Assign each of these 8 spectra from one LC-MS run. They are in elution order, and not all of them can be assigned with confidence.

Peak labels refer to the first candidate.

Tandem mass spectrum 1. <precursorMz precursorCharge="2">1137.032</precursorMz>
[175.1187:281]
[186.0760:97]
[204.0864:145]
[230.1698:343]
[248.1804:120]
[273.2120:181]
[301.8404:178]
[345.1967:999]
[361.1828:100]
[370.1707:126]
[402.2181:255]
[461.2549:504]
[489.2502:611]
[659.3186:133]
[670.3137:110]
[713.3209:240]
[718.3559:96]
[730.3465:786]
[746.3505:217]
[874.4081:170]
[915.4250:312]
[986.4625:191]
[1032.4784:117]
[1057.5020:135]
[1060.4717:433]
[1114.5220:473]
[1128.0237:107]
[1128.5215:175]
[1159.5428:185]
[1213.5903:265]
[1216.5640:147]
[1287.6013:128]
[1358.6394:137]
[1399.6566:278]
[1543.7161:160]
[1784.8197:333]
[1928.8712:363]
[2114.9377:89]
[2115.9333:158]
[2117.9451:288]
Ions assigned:
175.1187  y1
361.1828  y3
730.3465  y7
915.4250  y9
986.4625  y10
1057.5020  y11
1114.5220  y12
1213.5903  y13
1399.6566  y15
1928.8712  y21
345.1967  b1
402.2181  b2
489.2502  b3
659.3186  b5
746.3505  b6
874.4081  b7
1060.4717  b9
1159.5428  b10
1216.5640  b11
1287.6013  b12
1358.6394  b13
1543.7161  b15
1784.8197  b18
713.3209  y7-NH3
461.2549  a3
718.3559  a6
1032.4784  a9
1128.0237  precursor-H2O²⁺
1128.5215  precursor-NH3²⁺
370.1707  int AGQP[Oxidation]
230.1698  intact tag
Peptide call: [TMT6plex]-DGSP[Oxidation]GSQGEVGAAGQP[Oxidation]GAQGER, favoured

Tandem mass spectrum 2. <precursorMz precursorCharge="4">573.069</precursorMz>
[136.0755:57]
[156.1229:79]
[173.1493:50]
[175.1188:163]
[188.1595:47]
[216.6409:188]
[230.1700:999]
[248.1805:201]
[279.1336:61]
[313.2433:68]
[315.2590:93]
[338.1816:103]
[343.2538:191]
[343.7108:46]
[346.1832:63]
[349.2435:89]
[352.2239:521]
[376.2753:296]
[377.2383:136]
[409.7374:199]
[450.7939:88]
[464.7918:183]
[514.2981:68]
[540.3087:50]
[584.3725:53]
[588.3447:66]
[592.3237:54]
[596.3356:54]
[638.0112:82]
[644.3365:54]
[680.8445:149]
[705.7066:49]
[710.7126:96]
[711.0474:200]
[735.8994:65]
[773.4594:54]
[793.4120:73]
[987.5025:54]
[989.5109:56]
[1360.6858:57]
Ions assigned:
376.2753  y1
352.2239  y4²⁺
409.7374  y5²⁺
1360.6858  y10
680.8445  y10²⁺
592.3237  y12³⁺
638.0112  y13³⁺
377.2383  b1
514.2981  b2
464.7918  b4²⁺
735.8994  b9²⁺
793.4120  b10²⁺
343.7108  y4-NH3²⁺
349.2435  a1
230.1700  intact tag
Peptide call: [TMT6plex]-FHGK[TMT6plex]PGLC[Carbamidomethyl]DDNGRK[TMT6plex] at M+1, probable
Elemental formula: C91[13C]12H165N26[15N]3O27S

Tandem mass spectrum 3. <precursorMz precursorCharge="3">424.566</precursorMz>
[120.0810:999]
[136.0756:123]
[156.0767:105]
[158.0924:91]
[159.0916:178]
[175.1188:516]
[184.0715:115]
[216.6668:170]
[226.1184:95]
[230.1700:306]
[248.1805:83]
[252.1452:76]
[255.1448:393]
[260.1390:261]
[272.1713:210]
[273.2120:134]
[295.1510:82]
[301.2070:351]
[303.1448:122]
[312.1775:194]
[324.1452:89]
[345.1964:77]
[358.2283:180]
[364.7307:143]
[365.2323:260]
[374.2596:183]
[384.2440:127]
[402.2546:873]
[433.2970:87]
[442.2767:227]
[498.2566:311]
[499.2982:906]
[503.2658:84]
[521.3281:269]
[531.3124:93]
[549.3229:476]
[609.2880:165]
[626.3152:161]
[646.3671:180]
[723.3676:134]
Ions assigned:
175.1188  y1
312.1775  y2
498.2566  y3
626.3152  y4
723.3676  y5
301.2070  b1
402.2546  b2
549.3229  b3
158.0924  y1-NH3
295.1510  y2-NH3
609.2880  y4-NH3
384.2440  b2-H2O
531.3124  b3-H2O
273.2120  a1
374.2596  a2
521.3281  a3
226.1184  int PQ
324.1452  int WH
120.0810  imm. F
159.0916  imm. W
230.1700  intact tag
Peptide call: [TMT6plex]-ATFPQWHR, secure
Elemental formula: C57[13C]4H87N16[15N]O13
Specificity: one end was not made by the enzyme

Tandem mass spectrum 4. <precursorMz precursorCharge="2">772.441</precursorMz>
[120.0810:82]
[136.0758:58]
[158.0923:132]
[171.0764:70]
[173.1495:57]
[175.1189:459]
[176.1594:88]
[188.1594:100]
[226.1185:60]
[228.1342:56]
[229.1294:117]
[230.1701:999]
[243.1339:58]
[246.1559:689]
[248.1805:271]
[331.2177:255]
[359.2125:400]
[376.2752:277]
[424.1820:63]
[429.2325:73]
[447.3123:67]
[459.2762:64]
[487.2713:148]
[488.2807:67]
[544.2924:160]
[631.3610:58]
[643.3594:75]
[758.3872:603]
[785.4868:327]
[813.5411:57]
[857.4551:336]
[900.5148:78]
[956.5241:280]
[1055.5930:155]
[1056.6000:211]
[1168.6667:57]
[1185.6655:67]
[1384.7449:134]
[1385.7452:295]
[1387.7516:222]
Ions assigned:
175.1189  y1
246.1559  y2
488.2807  y4
785.4868  y7
900.5148  y8
1056.6000  y10
359.2125  b1
487.2713  b2
544.2924  b3
643.3594  b4
758.3872  b5
857.4551  b6
956.5241  b7
1055.5930  b8
1168.6667  b9
158.0923  y1-NH3
229.1294  y2-NH3
331.2177  a1
459.2762  a2
243.1339  int LE
230.1701  intact tag
Peptide call: [TMT6plex]-EQGVDVVVLEAR at M+1, secure
Elemental formula: C64[13C]4H116N17[15N]O22

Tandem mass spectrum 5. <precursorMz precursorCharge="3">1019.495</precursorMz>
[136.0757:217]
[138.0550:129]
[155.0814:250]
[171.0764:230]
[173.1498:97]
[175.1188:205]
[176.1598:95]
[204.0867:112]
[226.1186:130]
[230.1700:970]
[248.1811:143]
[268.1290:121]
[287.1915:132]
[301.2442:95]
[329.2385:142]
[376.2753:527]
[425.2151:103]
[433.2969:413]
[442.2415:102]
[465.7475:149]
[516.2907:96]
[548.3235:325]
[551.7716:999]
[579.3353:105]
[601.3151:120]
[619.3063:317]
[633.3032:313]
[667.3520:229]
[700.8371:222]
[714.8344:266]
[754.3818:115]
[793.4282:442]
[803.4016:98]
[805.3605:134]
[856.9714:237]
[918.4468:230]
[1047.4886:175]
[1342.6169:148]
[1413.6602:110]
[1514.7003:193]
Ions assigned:
175.1188  y1
516.2907  y4
805.3605  y6
918.4468  y7
1047.4886  y8
1342.6169  y11
1413.6602  y12
1514.7003  y13
329.2385  b1
579.3353  b3
793.4282  b5
465.7475  b6²⁺
551.7716  b8²⁺
633.3032  b9²⁺
714.8344  b10²⁺
301.2442  a1
136.0757  imm. Y
230.1700  intact tag
Peptide call: [TMT6plex]-VYSVDHGDYYITAGTHELC[Carbamidomethyl]EQNVR at M+1, probable
Elemental formula: C130[13C]4H200N35[15N]O44S

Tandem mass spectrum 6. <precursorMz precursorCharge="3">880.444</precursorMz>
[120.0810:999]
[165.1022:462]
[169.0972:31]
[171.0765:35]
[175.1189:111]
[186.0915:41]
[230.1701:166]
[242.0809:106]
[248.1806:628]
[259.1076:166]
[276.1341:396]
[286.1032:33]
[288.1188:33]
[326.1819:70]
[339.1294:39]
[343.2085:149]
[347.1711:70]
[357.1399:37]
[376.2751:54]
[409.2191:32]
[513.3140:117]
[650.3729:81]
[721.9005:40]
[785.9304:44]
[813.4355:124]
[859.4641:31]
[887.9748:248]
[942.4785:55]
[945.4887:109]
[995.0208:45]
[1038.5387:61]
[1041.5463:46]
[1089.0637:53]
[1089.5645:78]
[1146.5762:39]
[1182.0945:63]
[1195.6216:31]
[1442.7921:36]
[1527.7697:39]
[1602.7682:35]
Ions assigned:
175.1189  y1
343.2085  y3
513.3140  y5
650.3729  y6
813.4355  y7
942.4785  y8
1041.5463  y9
326.1819  y3-NH3
1195.6216  y11-H2O
1527.7697  y14-H2O
288.1188  int ADT
347.1711  int FQA
120.0810  imm. F
230.1701  intact tag
Peptide call: [TMT6plex]-FQADTSVDGFQATVEYHGLPAR at M+1, probable
Elemental formula: C115[13C]4H177N30[15N]O37

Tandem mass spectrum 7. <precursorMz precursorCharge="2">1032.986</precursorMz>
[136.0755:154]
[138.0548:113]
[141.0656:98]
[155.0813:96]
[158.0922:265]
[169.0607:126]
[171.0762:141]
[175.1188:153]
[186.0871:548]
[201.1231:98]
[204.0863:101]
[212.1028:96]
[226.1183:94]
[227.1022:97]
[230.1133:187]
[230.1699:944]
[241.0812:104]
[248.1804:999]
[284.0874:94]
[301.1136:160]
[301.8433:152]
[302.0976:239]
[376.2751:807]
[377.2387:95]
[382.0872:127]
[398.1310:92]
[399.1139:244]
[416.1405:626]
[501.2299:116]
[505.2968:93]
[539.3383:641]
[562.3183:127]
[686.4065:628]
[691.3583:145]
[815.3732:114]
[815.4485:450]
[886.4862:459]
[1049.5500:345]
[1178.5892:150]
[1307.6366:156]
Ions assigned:
376.2751  y1
539.3383  y2
686.4065  y3
815.4485  y4
886.4862  y5
1049.5500  y6
1178.5892  y7
1307.6366  y8
186.0871  b2
301.1136  b3
416.1405  b4
169.0607  b2-NH3
284.0874  b3-NH3
398.1310  b4-H2O
399.1139  b4-NH3
158.0922  a2
212.1028  int TQ-H2O
230.1133  int TQ
302.0976  int ADD
136.0755  imm. Y
230.1699  intact tag
Peptide call: NADDITQEEYAEFYK[TMT6plex], secure
Elemental formula: C89[13C]4H134N19[15N]O33

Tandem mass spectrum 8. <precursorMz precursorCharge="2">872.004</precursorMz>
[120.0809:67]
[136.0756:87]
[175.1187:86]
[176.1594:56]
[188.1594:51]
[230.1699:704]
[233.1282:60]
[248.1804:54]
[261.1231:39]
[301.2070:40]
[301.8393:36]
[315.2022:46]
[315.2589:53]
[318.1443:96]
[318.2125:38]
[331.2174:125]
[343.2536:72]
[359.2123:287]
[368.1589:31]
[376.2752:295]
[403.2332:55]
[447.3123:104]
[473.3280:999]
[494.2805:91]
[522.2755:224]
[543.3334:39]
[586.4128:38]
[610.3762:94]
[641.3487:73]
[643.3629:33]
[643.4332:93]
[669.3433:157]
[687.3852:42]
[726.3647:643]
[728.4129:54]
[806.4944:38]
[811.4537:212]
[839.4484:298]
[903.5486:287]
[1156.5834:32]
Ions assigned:
376.2752  y1
473.3280  y2
586.4128  y3
643.4332  y4
806.4944  y5
903.5486  y6
359.2123  b1
522.2755  b2
669.3433  b3
726.3647  b4
839.4484  b5
1156.5834  b8
331.2174  a1
494.2805  a2
641.3487  a3
811.4537  a5
233.1282  int PY-CO
261.1231  int PY
318.1443  int PYG
368.1589  int YFG
120.0809  imm. F
136.0756  imm. Y
230.1699  intact tag
Peptide call: [TMT6plex]-EYFGIPYGLPK[TMT6plex] at M+1, secure
Elemental formula: C80[13C]8H130N14[15N]2O20

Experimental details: The sample is from Haliotis discus hannai. Sample conditions: run type: fraction series; material: cerebral ganglion; time of day: 00:00 (group D) and 12:00 (group L) mixed in TMT set. Proteins were subjected to digestion with trypsin. Note that the data were acquired on LTQ FT with HCD fragmentation.